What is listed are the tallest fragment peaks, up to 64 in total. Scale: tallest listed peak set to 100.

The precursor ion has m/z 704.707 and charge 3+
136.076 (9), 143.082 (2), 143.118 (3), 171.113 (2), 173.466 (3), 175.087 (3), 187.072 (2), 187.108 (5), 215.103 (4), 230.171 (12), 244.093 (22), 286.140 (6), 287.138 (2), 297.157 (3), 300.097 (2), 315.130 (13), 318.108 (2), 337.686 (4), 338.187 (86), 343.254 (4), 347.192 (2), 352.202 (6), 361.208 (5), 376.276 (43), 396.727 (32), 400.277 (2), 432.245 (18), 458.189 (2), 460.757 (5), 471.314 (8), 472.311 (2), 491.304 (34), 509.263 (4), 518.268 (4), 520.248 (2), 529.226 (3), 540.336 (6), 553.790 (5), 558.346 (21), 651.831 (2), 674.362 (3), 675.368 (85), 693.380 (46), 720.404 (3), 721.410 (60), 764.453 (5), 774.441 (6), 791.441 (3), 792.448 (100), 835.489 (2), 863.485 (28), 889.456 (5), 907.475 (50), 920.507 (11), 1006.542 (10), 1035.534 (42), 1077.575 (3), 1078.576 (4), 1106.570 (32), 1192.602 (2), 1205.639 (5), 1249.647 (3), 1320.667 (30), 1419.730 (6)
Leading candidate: (+229.16)-LGASYAAGDAVDVW(+15.99)DK(+229.16)
Reliability: 0.90
Monoisotopic mass: 2111.0941 Da | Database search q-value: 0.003 | Neutral mass: 2111.099 Da
Peak identities:
136.076 9 imm(Y)
143.082 2 int. AA
143.118 3 int. AV-CO
171.113 2 int. AV
173.466 3 none
175.087 3 none
187.072 2 int. DA
187.108 5 int. VD-CO
215.103 4 int. VD
230.171 12 tag ion
244.093 22 int. AGD
286.140 6 int. DAV
287.138 2 none
297.157 3 none
300.097 2 none
315.130 13 int. AAGD
318.108 2 int. W(+15.99)D
337.686 4 none
338.187 86 y3-H2O 2+
343.254 4 b1
347.192 2 y3 2+
352.202 6 none
361.208 5 none
376.276 43 y1
396.727 32 y4 2+
400.277 2 b2
432.245 18 none
458.189 2 none
460.757 5 none
471.314 8 b3
472.311 2 none
491.304 34 y2
509.263 4 none
518.268 4 none
520.248 2 none
529.226 3 none
540.336 6 b4-H2O
553.790 5 none
558.346 21 b4
651.831 2 y10-H2O 2+
674.362 3 none
675.368 85 y3-H2O
693.380 46 y3
720.404 3 none
721.410 60 b5
764.453 5 a6
774.441 6 b6-H2O
791.441 3 none
792.448 100 b6
835.489 2 a7
863.485 28 b7
889.456 5 y5-H2O
907.475 50 y5
920.507 11 b8
1006.542 10 y6
1035.534 42 b9
1077.575 3 y7
1078.576 4 a10
1106.570 32 b10
1192.602 2 y8
1205.639 5 b11
1249.647 3 none
1320.667 30 b12
1419.730 6 b13

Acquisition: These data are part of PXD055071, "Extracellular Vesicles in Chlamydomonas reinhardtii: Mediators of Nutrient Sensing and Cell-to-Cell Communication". Organism of origin: Chlamydomonas reinhardtii. Experimental condition: material: extracellular vesicles from culture medium. Proteins were proteolysed with trypsin. Fragmentation by HCD; spectra measured on Orbitrap Fusion.